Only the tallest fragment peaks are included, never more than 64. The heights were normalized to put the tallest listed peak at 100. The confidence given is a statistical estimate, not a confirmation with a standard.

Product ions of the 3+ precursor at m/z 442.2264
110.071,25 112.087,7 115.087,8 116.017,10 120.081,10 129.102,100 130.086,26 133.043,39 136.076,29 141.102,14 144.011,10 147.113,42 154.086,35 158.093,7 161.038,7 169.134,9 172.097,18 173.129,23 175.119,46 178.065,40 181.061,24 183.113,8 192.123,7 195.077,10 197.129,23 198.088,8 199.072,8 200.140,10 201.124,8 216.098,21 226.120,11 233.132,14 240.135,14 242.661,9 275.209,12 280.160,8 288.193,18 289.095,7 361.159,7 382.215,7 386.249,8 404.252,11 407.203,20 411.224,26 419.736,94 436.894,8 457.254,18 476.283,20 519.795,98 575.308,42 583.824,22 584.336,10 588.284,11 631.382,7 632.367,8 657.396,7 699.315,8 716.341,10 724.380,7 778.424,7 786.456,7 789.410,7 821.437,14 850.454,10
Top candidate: SQM(+15.99)LAM(+15.99)NIEKK (90%)
Modified residues: oxidation on M3 and oxidation on M6 | Elemental formula: C54H97N15O19S2 | Calculated monoisotopic mass: 1323.6527 Da | Precursor error: +3.6 ppm | Intensity explained: 20% | Bond coverage: 6 of 10 | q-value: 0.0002 | Source protein: Eukaryotic translation initiation factor 3 subunit E (EIF3E, P60228) | Protein's organism: Homo sapiens | Stretches of unproven order: S1-Q2, M3-A5, N7-I8
Matched peaks: 129.102 (y1-H2O), 130.086 (y1-NH3), 147.113 (y1), 198.088 (b2-H2O), 199.072 (b2-NH3), 216.098 (b2), 275.209 (y2), 404.252 (y3), 631.382 (y5), 778.424 (y6)

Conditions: Source organism: Homo sapiens. Sample conditions: material: integrin adhesion complexes from keratinocytes; time: 72 h culture; extract: DTBP-crosslinked integrin adhesion complex isolation, in-gel trypsin digestion. Digestion: trypsin. Measured on Q Exactive HF.